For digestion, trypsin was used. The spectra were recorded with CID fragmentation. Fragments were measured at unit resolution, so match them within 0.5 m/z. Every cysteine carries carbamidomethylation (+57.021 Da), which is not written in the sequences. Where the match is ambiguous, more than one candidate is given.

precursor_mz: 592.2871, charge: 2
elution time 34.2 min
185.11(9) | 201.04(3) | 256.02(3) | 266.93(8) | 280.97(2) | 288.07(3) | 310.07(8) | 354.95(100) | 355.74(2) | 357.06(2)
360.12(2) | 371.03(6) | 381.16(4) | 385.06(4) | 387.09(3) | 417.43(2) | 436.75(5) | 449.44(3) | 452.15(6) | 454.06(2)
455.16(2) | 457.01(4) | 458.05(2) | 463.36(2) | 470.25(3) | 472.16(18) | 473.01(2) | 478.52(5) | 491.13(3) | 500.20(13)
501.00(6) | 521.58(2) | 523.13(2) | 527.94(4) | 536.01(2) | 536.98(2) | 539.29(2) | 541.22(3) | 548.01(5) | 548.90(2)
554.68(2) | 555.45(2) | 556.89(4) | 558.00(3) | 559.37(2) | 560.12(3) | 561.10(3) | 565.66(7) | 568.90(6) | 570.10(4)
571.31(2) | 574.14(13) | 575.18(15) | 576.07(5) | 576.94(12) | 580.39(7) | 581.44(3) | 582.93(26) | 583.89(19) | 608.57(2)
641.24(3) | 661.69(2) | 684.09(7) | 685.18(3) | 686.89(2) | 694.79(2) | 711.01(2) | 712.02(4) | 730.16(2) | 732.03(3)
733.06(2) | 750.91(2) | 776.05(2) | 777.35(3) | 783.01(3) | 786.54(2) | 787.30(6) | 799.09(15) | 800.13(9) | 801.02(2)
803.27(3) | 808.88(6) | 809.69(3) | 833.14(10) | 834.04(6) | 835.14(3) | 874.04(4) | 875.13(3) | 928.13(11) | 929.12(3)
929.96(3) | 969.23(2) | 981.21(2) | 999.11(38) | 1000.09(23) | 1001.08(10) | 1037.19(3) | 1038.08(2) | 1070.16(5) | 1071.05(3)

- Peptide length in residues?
  11 residues in total.

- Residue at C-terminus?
  Residue: lysine (K).

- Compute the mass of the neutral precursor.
  M = (m/z − 1.00728) × 2 = 1182.560 Da.

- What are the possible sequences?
  1) IAAEDTMAAYK 0.99

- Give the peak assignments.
  999.11 -> y9, 1000.09 -> y9 M+1, 799.09 -> y7, 500.20 -> y9^2+ or b5, 928.13 -> y8, 800.13 -> y7 M+1, 185.11 -> b2, 310.07 -> y2, 684.09 -> y6, 452.15 -> y4, 1070.16 -> y10, 385.06 -> b4, 874.04 -> b9, 1071.05 -> y10 M+1, 732.03 -> b7, 256.02 -> b3, 1037.19 -> b10, 929.12 -> y8 M+1, 685.18 -> y6 M+1, 875.13 -> b9 M+1, 803.27 -> b8, 981.21 -> y9-H2O, 733.06 -> b7 M+1, 1038.08 -> b10 M+1

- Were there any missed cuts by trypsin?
  Missed cleavages: none.

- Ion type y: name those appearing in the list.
  y2, y4, y6, y7, y8, y9 and y10.